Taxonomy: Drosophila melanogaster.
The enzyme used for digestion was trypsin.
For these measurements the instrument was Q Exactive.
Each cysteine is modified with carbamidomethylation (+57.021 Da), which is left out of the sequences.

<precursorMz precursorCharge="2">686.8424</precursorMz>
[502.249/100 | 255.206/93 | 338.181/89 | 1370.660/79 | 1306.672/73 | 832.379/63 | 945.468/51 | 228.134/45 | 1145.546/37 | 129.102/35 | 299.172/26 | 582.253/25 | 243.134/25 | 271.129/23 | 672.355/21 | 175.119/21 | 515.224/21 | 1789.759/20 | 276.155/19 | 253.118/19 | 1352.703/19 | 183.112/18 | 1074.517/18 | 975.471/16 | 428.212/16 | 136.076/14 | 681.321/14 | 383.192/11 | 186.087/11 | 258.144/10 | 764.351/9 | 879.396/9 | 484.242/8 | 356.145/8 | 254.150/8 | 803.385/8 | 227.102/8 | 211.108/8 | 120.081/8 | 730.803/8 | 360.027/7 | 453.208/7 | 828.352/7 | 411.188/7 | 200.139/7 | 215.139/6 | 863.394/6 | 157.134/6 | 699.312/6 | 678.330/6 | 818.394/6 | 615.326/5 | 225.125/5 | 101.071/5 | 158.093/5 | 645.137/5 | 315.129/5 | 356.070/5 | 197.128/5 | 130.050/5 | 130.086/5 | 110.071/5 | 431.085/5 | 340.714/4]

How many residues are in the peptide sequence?
It has 12 residues.

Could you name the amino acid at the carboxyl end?
That is lysine (K).

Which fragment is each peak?
y1-H2O 129.102
y1-NH3 130.086
a2 200.139
b2-NH3 211.108
b2 228.134
y2-H2O 258.144
y2 276.155
b3 299.172
int(NAE) 315.129
int(PEE) 356.145
b4-NH3 411.188
b4 428.212
y4-H2O 484.242
y4 502.249
y6 672.355
p-NH3²⁺ 678.330
y7 832.379
y8 945.468
y9 1074.517
y10 1145.546

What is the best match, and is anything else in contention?
LNAEICGLPEEK
ID confidence: 99%

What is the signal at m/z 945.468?
The ion observed at m/z 945.468 is y8. It represents the last 8 residues (ICGLPEEK), charge 1+.

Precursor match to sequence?
Theoretical m/z = 686.8425, thus error = -0.1 ppm.

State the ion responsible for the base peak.
Peak m/z 502.249 -> y4: the last 4 residues (PEEK), charge 1+.

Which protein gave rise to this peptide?
FI19482p1 (CG10202-RA, H8F4Q3), residues 588 to 599 (other genes whose proteins hold it: 1).